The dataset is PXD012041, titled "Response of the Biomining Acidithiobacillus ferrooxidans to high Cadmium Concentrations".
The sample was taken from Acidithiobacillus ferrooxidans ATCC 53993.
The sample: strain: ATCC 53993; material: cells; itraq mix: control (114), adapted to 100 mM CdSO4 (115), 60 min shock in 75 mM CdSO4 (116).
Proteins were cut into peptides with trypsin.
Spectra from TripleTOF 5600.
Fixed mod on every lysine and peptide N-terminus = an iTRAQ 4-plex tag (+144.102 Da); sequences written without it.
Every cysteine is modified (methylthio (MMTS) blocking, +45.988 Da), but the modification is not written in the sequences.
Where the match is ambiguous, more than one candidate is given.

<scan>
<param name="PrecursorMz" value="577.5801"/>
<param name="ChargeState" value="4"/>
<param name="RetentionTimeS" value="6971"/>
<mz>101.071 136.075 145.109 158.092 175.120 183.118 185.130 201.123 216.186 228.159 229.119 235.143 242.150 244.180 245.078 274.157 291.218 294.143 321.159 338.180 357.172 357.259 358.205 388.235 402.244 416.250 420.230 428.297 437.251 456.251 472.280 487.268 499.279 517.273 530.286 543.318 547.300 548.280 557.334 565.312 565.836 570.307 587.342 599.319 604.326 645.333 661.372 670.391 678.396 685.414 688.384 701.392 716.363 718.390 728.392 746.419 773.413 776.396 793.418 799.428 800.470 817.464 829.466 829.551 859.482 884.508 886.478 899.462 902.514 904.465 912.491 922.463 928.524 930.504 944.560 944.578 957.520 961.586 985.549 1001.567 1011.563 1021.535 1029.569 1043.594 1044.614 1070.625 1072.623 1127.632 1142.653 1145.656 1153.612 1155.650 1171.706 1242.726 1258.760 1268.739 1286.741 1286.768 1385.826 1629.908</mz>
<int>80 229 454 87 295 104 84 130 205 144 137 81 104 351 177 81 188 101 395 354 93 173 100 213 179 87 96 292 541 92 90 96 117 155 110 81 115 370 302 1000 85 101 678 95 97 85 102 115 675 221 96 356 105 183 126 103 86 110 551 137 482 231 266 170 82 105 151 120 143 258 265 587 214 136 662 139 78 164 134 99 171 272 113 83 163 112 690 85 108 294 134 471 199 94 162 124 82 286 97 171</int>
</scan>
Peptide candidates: {"VLAEKDQTLVEDLQVYR": "99%"}
Formula: C97[13C]6H171N25[15N]2O32
Monoisotopic mass: 2306.2725 Da
Mass error: +8.1 ppm
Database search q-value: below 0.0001
Protein: Pyridine nucleotide-disulfide oxidoreductase (DN052_12750, A0A2W1KCZ1)
Organism: Acidithiobacillus ferrooxidans
Annotation: Q immonium (101.071); Y immonium (136.075); whole tag (145.109); y1-NH3 (158.092); y1 (175.120); internal LA (185.130); internal VE-CO (201.123); a1 (216.186); internal VE (229.119); internal LQ (242.150); b1 (244.180); internal ED (245.078); y2-NH3 (321.159); y2 (338.180); b2 (357.259); internal EK (402.244); y3-NH3 (420.230); b3 (428.297); y3 (437.251); internal EKD (517.273); y4-H2O (547.300); y4-NH3 (548.280); b4 (557.334); y4 (565.312); b8^2+ (587.342); internal EKDQ (645.333); y5-NH3 (661.372); y5 (678.396); y6-NH3 (776.396); y6 (793.418); b5 (829.551); y7-H2O (904.465); y7 (922.463); b6 (944.560); b15^2+ (985.549); y8 (1021.535); b7 (1072.623); b8-H2O (1155.650); a9 (1258.760); b9-H2O (1268.739); b9 (1286.768); b10 (1385.826); b12 (1629.908)